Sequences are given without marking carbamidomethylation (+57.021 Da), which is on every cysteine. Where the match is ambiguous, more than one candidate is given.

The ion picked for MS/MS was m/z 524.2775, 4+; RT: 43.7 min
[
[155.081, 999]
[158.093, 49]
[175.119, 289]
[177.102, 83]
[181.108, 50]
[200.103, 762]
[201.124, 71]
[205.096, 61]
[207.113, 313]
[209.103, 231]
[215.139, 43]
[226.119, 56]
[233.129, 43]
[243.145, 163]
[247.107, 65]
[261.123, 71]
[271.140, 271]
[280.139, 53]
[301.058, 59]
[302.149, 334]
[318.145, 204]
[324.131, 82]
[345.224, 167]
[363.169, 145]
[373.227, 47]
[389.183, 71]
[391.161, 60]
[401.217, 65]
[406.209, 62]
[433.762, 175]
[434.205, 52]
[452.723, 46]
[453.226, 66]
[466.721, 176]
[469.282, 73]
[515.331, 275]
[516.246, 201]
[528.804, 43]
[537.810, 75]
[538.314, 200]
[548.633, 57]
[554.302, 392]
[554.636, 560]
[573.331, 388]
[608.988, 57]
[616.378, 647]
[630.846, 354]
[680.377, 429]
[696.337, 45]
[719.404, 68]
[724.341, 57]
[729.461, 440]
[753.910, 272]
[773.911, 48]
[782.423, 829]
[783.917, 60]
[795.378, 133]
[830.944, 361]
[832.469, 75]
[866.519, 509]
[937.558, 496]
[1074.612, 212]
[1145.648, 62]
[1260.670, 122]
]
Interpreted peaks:
internal PG 155.081
y15²⁺ 782.423
b3 200.103
y6 616.378
y16³⁺+i 554.636
y8 866.519
y9 937.558
y7 729.461
y13²⁺ 680.377
y16³⁺ 554.302
y11²⁺ 573.331
y16²⁺ 830.944
y12²⁺ 630.846
internal PGF 302.149
y1 175.119
y5 515.331
y14²⁺ 753.910
b4 271.140
internal AH 209.103
y10 1074.612
internal YPG 318.145
internal PGFVD 516.246
y8²⁺ 433.762
y3 345.224
a4 243.145
y12 1260.670
internal GF-CO 177.102
internal DAH 324.131
y10²⁺ 537.810
y9²⁺ 469.282
internal AYPG 389.183
internal YP 261.123
internal PGFV 401.217
y11 1145.648
a5 406.209
internal GF 205.096
internal AHA 280.139
b5 434.205
internal AH-CO 181.108
y1-NH3 158.093
y15-NH3²⁺ 773.911
y10-H2O²⁺ 528.804
internal YP-CO 233.129
internal LT 215.139
Top hit: GAAAYPGFVDAHAHLTGIGLR
Estimated confidence: high
Theoretical neutral mass: 2093.0807 Da | Precursor error: +0.1 ppm | Intensity explained: 86% | Neutral mass: 2093.081 Da | Residues the ladder does not order: G1-A3, G17-I18, G19-L20

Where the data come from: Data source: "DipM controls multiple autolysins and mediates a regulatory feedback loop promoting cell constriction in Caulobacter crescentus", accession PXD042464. Sample organism: Caulobacter vibrioides. The sample: strain: NA1000 derivative; material: cells; extract: anti-FLAG co-immunoprecipitation after formaldehyde crosslinking. Peptides were produced with trypsin as the protease. Spectra were recorded on Q Exactive Plus using HCD fragmentation.